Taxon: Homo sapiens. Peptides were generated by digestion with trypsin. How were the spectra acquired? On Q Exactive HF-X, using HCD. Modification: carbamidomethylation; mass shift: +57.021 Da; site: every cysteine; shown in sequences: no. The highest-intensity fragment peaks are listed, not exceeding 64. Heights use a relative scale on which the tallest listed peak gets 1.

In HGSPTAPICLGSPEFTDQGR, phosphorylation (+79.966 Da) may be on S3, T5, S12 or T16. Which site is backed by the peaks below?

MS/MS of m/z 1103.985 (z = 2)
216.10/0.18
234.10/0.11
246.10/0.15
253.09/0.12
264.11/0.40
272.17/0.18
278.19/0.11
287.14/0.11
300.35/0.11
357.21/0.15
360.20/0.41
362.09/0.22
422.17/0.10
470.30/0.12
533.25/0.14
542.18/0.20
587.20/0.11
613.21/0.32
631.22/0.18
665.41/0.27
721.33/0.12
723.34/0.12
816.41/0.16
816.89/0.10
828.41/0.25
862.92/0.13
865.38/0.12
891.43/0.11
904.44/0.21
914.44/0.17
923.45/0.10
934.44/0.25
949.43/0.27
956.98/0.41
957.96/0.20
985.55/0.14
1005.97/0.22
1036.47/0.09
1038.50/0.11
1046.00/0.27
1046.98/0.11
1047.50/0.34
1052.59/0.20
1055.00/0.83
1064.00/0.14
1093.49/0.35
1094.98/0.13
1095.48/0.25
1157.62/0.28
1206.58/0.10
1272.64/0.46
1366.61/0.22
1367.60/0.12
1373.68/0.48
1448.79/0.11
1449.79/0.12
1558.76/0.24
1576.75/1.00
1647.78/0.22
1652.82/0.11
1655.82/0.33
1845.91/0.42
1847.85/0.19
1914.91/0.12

S3 is the modified position, so the peptide reads HGS(ph)PTAPICLGSPEFTDQGR. Checked against b3 at 362.09 and y17²⁺ at 923.45: S3 fits, no fit for T5. Localization to S3 is in line with y10 at 1093.49, y14 at 1576.75 and y15 at 1647.78; localization to S12 is not. The ion evidence from y8 at 949.43, y10 at 1093.49 and y14 at 1576.75 matches a modified S3 and not a modification on T16.

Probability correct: 99%
Peak annotations: 264.11 = b3-H3PO4, 360.20 = y3, 362.09 = b3, 533.25 = b6-H3PO4, 542.18 = b5-H2O, 613.21 = b6-H2O, 631.22 = b6, 723.34 = y6, 914.44 = y17-H2O²⁺, 923.45 = y17²⁺, 949.43 = y8, 957.96 = y18-H3PO4²⁺, 1036.47 = y9, 1055.00 = parent-H3PO4²⁺, 1093.49 = y10, 1094.98 = parent-H2O²⁺, 1095.48 = parent-NH3²⁺, 1206.58 = y11, 1366.61 = y12, 1576.75 = y14, 1647.78 = y15, 1914.91 = y18-H3PO4